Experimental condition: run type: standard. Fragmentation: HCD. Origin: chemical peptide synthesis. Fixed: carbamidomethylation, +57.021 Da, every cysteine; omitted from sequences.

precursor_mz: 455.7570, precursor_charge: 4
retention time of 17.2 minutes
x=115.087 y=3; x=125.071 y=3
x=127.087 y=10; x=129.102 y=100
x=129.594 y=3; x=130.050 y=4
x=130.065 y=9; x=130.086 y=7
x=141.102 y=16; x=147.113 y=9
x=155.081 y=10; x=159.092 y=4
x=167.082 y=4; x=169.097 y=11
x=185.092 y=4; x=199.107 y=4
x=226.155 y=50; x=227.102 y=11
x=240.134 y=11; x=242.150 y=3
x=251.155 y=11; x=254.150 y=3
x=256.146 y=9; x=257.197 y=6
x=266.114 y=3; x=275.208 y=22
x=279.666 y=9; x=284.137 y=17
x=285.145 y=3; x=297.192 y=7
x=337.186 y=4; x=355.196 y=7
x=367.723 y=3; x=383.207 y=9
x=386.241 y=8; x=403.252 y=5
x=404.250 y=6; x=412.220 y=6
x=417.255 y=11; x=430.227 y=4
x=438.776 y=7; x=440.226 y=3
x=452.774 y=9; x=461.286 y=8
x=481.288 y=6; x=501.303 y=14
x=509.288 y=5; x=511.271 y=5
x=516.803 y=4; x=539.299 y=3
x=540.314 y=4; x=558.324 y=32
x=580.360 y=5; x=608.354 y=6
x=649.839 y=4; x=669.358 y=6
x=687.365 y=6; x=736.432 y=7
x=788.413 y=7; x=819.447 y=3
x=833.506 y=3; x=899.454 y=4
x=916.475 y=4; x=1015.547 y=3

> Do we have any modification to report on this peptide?
No, none to report.

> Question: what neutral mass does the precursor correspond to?
The m/z less the proton mass (1.00728), all multiplied by 4, is 1818.999 Da.

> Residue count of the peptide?
A total of 16 residues.

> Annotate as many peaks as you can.
147.113 y(1)
275.208 y(2)
404.250 y(3)
501.303 y(4)
251.155 y(4)^2
558.324 y(5)
279.666 y(5)^2
687.365 y(6)
788.413 y(7)
916.475 y(8)
1015.547 y(9)
649.839 y(11)^2
169.097 b(2)
297.192 b(3)
452.774 b(8)^2
516.803 b(9)^2
129.102 y(1)-H2O
130.086 y(1)-NH3
257.197 y(2)-H2O
129.594 y(2)-NH3^2
386.241 y(3)-H2O
242.150 y(4)-H2O^2
540.314 y(5)-H2O
669.358 y(6)-H2O
899.454 y(8)-NH3
141.102 a(2)
337.186 int PEK-H2O
355.196 int PEK
383.207 int PWV
412.220 int GPEK
509.288 int PKPW
608.354 int PKPWV
159.092 imm(W)

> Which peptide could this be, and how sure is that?
APKPKPWVQTEGPEKK (confidence 99%)